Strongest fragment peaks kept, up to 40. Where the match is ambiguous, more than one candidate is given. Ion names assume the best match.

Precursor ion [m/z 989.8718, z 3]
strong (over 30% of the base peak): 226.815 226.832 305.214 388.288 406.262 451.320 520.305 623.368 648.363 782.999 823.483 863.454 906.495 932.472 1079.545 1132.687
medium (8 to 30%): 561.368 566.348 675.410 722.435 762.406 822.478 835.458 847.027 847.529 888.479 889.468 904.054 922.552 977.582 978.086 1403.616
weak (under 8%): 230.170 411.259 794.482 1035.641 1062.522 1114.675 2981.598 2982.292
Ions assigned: [(451.32, "y1 +K[+304.2071]"), (566.35, "y2 +D"), (623.37, "y3 +G"), (722.44, "y4 +V"), (823.48, "y5 +T"), (922.55, "y6 +V"), (1035.64, "y7 +I"), (1132.69, "y8 +P"), (783.00, "y9^2+ +K[+304.2071]"), (847.03, "y10^2+ +Q"), (904.05, "y11^2+ +N"), (977.58, "y12^2+ +F"), (406.26, "b1 +[+304.2071]-T"), (520.31, "b2 +N"), (648.36, "b3 +Q"), (762.41, "b4 +N"), (863.45, "b5 +T"), (1403.62, "b9"), (1114.68, "y8-18"), (835.46, "a5"), (411.26, "internal PIVT"), (561.37, "internal QK[+304.2071]"), (675.41, "internal NQK[+304.2071]"), (822.48, "internal FNQK[+304.2071]"), (305.21, "tag ion"), (847.53, "y10^2+ iso1"), (978.09, "y12^2+ iso1")]
Call: [+304.2071]-TNQNTC[+47.9847]FNQK[+304.2071]PIVTVGDK[+304.2071], fairly confident, 90%
Chemical formula: C109[13C]21H214N28[15N]6O41S
Monoisotopic mass: 2966.5953 Da
Error: -0.6 ppm
Intensity explained: 65%
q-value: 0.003
From protein: DNA-directed RNA polymerase subunit beta (rpoB, Q6MJ09)
Location: 781-798
Protein's organism: Bdellovibrio bacteriovorus

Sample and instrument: The sample was digested using trypsin. MS/MS acquired on Orbitrap Fusion Lumos.